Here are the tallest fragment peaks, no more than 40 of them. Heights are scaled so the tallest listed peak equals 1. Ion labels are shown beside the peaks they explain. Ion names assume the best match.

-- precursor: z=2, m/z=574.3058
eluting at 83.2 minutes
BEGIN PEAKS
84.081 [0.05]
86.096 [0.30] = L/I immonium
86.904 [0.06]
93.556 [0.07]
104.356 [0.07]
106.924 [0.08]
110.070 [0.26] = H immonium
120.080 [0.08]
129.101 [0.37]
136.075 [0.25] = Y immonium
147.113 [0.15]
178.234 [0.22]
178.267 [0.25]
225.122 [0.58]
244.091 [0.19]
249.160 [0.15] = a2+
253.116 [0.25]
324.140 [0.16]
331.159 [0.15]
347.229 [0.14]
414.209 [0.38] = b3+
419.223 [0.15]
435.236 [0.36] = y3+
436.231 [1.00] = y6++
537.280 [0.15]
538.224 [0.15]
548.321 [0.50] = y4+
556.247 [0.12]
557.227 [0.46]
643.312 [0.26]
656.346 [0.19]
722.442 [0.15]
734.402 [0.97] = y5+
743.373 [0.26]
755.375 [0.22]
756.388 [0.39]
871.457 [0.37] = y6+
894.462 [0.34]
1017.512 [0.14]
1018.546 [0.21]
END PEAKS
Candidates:
1) YLHWIPYR - fairly confident
Chemical formula: C58H78N14O11 | Precursor mass error: -0.4 ppm | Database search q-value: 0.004 | Neutral mass: 1146.597 Da | Order taken from the database: Y1-L2, P6-R8

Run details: Conditions of this sample: organism: Saccharomyces cerevisiae. Digestion protease: trypsin. Tandem mass spectra were obtained by HCD.